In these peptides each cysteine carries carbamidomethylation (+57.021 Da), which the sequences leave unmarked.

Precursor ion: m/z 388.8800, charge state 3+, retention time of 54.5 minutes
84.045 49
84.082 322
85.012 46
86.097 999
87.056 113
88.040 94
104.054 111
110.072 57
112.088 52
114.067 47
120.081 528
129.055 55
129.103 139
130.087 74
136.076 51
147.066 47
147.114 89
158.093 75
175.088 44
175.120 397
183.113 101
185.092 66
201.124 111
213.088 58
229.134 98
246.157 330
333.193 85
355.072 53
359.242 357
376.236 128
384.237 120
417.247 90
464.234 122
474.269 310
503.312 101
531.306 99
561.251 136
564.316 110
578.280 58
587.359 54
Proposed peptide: KGFMNLDIAR (99%)
Chemical formula: C51H85N15O14S
Calculated monoisotopic mass: 1163.6121 Da
Share of listed intensity explained: 69%
Cleavages seen: 7 of 9
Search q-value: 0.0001
Marked peaks: Imm-K-17 = 84.082; Imm-L/I = 86.097; Imm-N = 87.056; Imm-D = 88.040; Imm-M = 104.054; Imm-R-17 = 112.088; Imm-F = 120.081; y1-17 = 158.093; y1 = 175.120; y2 = 246.157; b3 = 333.193; y3 = 359.242; b4 = 464.234; y4 = 474.269; b5-17 = 561.251; b5 = 578.280; y5 = 587.359

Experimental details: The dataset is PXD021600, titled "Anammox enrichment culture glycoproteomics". Organisms in this study: Candidatus Kuenenia stuttgartensis and Candidatus Brocadia sapporoensis. Recorded for this sample: material: enrichment culture biomass. The proteins were cleaved with trypsin. Mass spectrometer Q Exactive, fragmentation HCD.